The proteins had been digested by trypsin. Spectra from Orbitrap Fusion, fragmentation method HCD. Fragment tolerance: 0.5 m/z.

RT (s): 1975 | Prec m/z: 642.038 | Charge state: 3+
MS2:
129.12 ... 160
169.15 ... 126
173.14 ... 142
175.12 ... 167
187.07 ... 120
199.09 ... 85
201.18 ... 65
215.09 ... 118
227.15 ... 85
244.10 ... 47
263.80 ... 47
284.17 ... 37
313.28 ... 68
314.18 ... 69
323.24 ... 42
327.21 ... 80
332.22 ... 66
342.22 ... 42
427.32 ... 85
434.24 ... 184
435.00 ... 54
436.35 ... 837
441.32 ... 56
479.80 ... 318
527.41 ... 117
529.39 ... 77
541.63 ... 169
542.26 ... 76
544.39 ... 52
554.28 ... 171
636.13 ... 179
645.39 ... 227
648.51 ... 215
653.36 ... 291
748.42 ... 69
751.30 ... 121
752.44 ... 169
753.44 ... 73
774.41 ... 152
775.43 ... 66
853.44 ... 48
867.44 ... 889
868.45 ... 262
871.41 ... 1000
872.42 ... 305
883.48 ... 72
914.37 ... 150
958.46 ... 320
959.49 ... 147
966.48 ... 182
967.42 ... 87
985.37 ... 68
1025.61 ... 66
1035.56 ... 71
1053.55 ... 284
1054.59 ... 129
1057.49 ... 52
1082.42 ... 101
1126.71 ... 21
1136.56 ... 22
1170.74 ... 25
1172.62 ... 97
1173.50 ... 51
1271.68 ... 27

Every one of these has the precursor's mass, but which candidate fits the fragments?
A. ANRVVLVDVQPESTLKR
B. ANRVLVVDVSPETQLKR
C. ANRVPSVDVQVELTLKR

Candidate B. The counts of b and y ions that match are 16 for A, 25 for B and 4 for C.

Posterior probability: 99%
Assignments: y1 (175.12) | y4 (544.39) | y5 (645.39) | y5(2+) (323.24) | y6 (774.41) | y7 (871.41) | y7(2+) (436.35) | y8 (958.46) | y8(2+) (479.80) | y9 (1057.49) | y9(2+) (529.39) | y10 (1172.62) | y11 (1271.68) | b3 (342.22) | b4 (441.32) | b5 (554.28) | b6 (653.36) | b6(2+) (327.21) | b7 (752.44) | b8 (867.44) | b8(2+) (434.24) | b9 (966.48) | b10 (1053.55) | b10(2+) (527.41) | y7-H2O (853.44) | b10-H2O (1035.56) | a3 (314.18) | b7 iso1 (753.44) | y6 iso1 (775.43) | b8 iso1 (868.45) | y7 iso1 (872.42) | y8 iso1 (959.49) | b9 iso1 (967.42) | b10 iso1 (1054.59) | y10 iso1 (1173.50)